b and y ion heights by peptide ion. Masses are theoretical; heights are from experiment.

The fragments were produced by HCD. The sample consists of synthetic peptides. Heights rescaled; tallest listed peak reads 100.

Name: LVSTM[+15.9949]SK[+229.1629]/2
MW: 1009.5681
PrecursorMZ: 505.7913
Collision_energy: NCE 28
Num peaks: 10
213.160 59 b2
300.192 15 b3
356.199 45 y4++
376.276 33 y1
399.715 99 y5++
449.249 20 y6++
463.308 94 y2
610.343 57 y3
711.391 20 y4
798.423 100 y5

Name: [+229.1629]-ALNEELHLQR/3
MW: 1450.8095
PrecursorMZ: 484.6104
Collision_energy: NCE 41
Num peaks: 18
175.119 54 y1
277.164 53 y4++
301.207 74 b1
303.178 37 y2
333.706 3 y5++
414.291 70 b2
416.262 100 y3
518.785 2 b7++
528.334 100 b3
553.320 80 y4
639.356 2 b9++
657.377 86 b4
666.405 34 y5
786.419 64 b5
795.447 10 y6
899.504 12 b6
924.490 4 y7
1038.533 4 y8

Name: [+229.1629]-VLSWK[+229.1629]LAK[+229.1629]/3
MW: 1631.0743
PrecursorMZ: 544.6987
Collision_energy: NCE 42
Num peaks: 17
329.239 100 b1
376.276 54 y1
442.323 45 b2
447.313 58 y2
459.331 15 y4++
529.355 35 b3
536.850 33 b5++
552.371 19 y5++
560.397 58 y3
593.392 16 b6++
595.887 43 y6++
628.910 9 b7++
652.429 51 y7++
715.434 10 b4
1072.692 2 b5
1103.734 3 y5
1190.766 3 y6

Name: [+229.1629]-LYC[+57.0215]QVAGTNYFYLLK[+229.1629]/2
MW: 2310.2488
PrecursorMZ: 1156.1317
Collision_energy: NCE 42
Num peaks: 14
343.254 100 b1
376.276 85 y1
489.360 48 y2
506.318 53 b2
602.444 24 y3
666.348 48 b3
765.507 15 y4
794.407 80 b4
893.475 39 b5
912.576 8 y5
964.512 24 b6
1021.534 10 b7
1122.582 5 b8
1236.624 9 b9

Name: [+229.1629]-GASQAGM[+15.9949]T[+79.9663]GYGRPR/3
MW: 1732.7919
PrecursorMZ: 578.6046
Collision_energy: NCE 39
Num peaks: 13
175.119 28 y1
243.151 13 y4++
272.172 42 y2
324.682 11 y5++
353.193 100 y6++
358.229 18 b2
445.261 27 b3
485.294 9 y4
573.319 75 b4
644.357 28 b5
648.358 6 y5
701.378 65 b6
705.379 12 y6

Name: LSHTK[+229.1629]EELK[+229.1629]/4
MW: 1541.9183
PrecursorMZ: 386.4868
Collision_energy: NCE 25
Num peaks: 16
201.123 2 b2
245.184 4 y2++
309.182 3 b6+++
338.182 2 b3
352.196 6 b7+++
376.276 100 y1
389.891 1 b8+++
398.748 5 b5++
439.230 2 b4
448.275 2 y7+++
463.269 15 b6++
477.285 19 y8+++
489.360 17 y2
527.790 54 b7++
603.379 5 y6++
618.402 4 y3

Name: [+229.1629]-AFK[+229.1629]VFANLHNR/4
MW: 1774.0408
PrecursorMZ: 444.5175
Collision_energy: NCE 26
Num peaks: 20
175.119 7 y1
213.614 24 y3++
270.156 11 y4++
289.162 21 y2
301.207 2 b1
327.178 8 y5++
362.696 4 y6++
403.270 34 b3++
426.221 61 y3
452.805 68 b4++
496.303 4 b9+++
526.339 49 b5++
534.317 4 b10+++
539.305 15 y4
561.857 46 b6++
618.879 100 b7++
653.348 18 y5
675.421 23 b8++
724.385 9 y6
871.453 5 y7

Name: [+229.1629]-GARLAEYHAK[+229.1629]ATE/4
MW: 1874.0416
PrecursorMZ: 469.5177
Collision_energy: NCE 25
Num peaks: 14
249.108 22 y2
257.669 11 b3++
376.543 100 b8+++
400.223 22 b9+++
414.250 78 b6++
443.253 11 y6++
495.782 67 b7++
519.308 56 b10+++
524.785 33 y7++
542.988 44 b11+++
564.312 56 b8++
576.670 11 b12+++
677.403 33 y4
748.440 44 y5

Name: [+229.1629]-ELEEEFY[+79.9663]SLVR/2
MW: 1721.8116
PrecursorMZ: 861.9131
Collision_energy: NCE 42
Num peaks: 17
175.119 100 y1
274.187 17 y2
359.213 82 b1
387.271 10 y3
472.297 35 b2
474.303 10 y4
601.339 38 b3
730.382 39 b4
859.425 68 b5
864.402 15 y6
993.444 4 y7
1006.493 36 b6
1122.487 6 y8
1249.523 6 b7
1336.555 4 b8
1364.613 8 y10
1548.707 5 b10